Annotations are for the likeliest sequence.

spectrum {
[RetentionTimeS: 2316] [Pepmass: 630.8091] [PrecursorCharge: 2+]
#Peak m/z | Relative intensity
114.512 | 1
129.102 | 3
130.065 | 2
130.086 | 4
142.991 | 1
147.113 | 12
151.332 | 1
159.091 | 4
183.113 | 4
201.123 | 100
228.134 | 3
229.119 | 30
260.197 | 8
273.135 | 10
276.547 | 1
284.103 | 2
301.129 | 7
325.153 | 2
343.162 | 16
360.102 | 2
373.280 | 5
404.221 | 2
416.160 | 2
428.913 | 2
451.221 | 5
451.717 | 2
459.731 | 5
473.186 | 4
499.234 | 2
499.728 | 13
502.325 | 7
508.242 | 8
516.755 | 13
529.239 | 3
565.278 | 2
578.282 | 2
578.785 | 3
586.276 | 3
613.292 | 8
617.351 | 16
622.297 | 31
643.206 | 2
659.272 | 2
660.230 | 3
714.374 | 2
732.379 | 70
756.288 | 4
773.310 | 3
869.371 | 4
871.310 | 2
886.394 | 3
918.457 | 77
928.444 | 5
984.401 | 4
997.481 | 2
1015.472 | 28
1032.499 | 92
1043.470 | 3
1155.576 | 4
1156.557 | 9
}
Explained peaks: 147.11 [y_1], 260.20 [y_2], 373.28 [y_3], 502.33 [y_4], 617.35 [y_5], 732.38 [y_6], 918.46 [y_7], 459.73 [y_7++], 1032.50 [y_8], 516.76 [y_8++], 229.12 [b_2], 343.16 [b_3], 529.24 [b_4], 129.10 [y_1-H2O], 130.09 [y_1-NH3], 714.37 [y_6-H2O], 451.22 [y_7-NH3++], 1015.47 [y_8-NH3], 508.24 [y_8-NH3++], 325.15 [b_3-H2O], 871.31 [b_7-NH3], 984.40 [b_8-NH3], 201.12 [a_2], 622.30 [precursor-NH3++], 228.13 [internal-LN], 273.14 [internal-NW-CO], 301.13 [internal-NW], 360.10 [internal-DDE], 473.19 [internal-DDEL], 159.09 [W immonium]
Assignment: DLNWDDELLK (confidence 99%)
Modified residues: none
Chemical formula: C56H85N13O20
Backbone bonds with an ion: 8 of 9
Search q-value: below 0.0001
Source protein: Glycerol kinase (glpK2, A0A0D8FQZ6)
Species: Ferrimicrobium acidiphilum

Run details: Sample: Ferrimicrobium acidiphilum DSM 19497. Sample conditions: strain: DSM 19497; material: cells. Peptides were generated by digestion with trypsin. Note that the data were acquired on Orbitrap Fusion with HCD fragmentation.